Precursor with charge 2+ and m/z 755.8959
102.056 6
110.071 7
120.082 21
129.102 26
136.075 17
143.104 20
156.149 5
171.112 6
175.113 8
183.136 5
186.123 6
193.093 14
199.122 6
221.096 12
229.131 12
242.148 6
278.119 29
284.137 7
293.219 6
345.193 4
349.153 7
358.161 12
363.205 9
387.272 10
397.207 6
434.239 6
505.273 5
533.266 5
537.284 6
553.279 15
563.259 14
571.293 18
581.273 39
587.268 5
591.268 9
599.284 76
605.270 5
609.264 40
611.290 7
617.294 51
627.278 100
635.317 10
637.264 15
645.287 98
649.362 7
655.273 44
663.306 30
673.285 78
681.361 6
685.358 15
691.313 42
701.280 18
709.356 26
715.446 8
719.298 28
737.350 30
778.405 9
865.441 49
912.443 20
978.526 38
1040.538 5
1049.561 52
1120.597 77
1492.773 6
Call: GYGIAALSEFDVIR [almost certain, 99%]
Elemental formula: C69H107N17O21; Calculated mass: 1509.7827 Da; Error: -3.6 ppm; Share of listed intensity explained: 25%; Neutral mass: 1509.777 Da; Residues the ladder does not order: G1-Y2, F10-D11, V12-R14
Peak annotations:
1120.60 → y10
1049.56 → y9
865.44 → y7
978.53 → y8
278.12 → b3
120.08 → F immonium
136.08 → Y immonium
221.10 → b2
387.27 → y3
778.41 → y6
649.36 → y5
102.06 → E immonium
242.15 → int(GIA)
505.27 → a6
533.27 → b6

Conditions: Digested with trypsin.